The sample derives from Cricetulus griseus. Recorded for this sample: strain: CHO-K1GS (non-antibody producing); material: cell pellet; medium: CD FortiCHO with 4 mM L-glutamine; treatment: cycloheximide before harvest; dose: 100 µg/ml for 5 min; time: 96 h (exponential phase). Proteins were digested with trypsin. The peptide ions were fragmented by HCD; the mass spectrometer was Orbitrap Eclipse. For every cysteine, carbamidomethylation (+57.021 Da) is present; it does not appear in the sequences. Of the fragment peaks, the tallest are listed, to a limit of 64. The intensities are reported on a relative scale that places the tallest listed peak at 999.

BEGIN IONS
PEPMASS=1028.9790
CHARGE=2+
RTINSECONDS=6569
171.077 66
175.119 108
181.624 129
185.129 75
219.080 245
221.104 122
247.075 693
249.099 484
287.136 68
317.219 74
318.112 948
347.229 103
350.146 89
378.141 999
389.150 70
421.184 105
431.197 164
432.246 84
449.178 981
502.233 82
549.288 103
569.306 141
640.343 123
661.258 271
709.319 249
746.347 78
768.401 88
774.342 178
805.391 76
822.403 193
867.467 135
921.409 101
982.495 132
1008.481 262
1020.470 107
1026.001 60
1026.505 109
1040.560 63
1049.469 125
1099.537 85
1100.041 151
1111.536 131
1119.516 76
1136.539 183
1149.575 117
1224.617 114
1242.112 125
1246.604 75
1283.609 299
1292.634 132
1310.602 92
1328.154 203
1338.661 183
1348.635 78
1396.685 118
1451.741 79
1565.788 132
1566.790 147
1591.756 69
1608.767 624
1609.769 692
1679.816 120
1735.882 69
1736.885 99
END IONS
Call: [-17.0265]-QHEAPDLFQWLCSDSLK (near certain)
Mass error: +3.6 ppm
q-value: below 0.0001
Protein: protein disulfide-isomerase (Creld1, G3GX32)
Residues: 124-140
Precursor neutral mass: 2055.943 Da
Residues whose order the peaks leave open: Q1-H2, P5-D6, S13-D14, S15-K17
Peak assignments: a2 at 221.10 | b2 at 249.10 | y3 at 347.23 | a3 at 350.15 | b3 at 378.14 | a4 at 421.18 | b4 at 449.18 | y5 at 549.29 | b6 at 661.26 | y6 at 709.32 | a7 at 746.35 | b7 at 774.34 | y7 at 822.40 | b8 at 921.41 | y8 at 1008.48 | p-NH3^2 at 1020.47 | b9 at 1049.47 | y9-NH3 at 1119.52 | y9 at 1136.54 | y10 at 1283.61 | b11 at 1348.64 | y11 at 1396.69 | y13-NH3 at 1591.76 | y13 at 1608.77 | y13 isotope at 1609.77 | y14 at 1679.82